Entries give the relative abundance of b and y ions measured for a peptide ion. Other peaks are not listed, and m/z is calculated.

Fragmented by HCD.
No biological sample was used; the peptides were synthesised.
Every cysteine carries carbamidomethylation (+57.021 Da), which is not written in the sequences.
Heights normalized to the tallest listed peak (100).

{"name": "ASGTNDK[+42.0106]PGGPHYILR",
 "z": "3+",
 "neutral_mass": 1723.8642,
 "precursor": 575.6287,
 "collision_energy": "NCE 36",
 "msms": [[159.076,13,"b(2)"],[175.119,9,"y(1)"],[216.098,2,"b(3)"],[288.203,5,"y(2)"],[351.208,5,"y(5)^2+"],[399.735,5,"y(6)^2+"],[401.287,7,"y(3)"],[428.245,9,"y(7)^2+"],[456.756,19,"y(8)^2+"],[505.283,100,"y(9)^2+"],[564.350,16,"y(4)"],[590.335,17,"y(10)^2+"],[647.849,4,"y(11)^2+"],[701.409,7,"y(5)"],[704.870,3,"y(12)^2+"],[798.462,11,"y(6)"],[855.484,10,"y(7)"],[912.505,19,"y(8)"],[1009.558,78,"y(9)"],[1179.663,2,"y(10)"],[1294.690,1,"y(11)"]]}

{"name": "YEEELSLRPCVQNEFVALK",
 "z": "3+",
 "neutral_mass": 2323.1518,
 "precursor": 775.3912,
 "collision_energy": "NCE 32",
 "msms": [[147.113,41,"y(1)"],[260.197,37,"y(2)"],[293.113,100,"b(2)"],[331.234,50,"y(3)"],[422.156,19,"b(3)"],[430.302,17,"y(4)"],[551.198,9,"b(4)"],[577.371,10,"y(5)"],[652.837,3,"y(11)^2+"],[706.413,3,"y(6)"],[730.888,11,"y(12)^2+"],[787.430,17,"y(13)^2+"],[820.456,7,"y(7)"],[830.946,60,"y(14)^2+"],[887.488,45,"y(15)^2+"],[948.515,3,"y(8)"],[952.009,29,"y(16)^2+"],[997.470,3,"b(16)^2+"],[1016.530,64,"y(17)^2+"],[1020.500,5,"b(8)"],[1081.052,22,"y(18)^2+"],[1304.667,10,"y(11)"],[1376.651,2,"b(11)"]]}

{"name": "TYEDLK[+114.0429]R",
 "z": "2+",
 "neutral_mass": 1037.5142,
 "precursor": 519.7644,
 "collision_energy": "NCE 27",
 "msms": [[175.119,7,"y(1)"],[265.118,34,"b(2)"],[387.709,2,"y(5)^2+"],[394.161,5,"b(3)"],[417.257,7,"y(2)"],[469.241,15,"y(6)^2+"],[509.188,3,"b(4)"],[530.341,9,"y(3)"],[645.368,31,"y(4)"],[774.410,100,"y(5)"],[864.410,1,"b(6)"],[937.474,5,"y(6)"]]}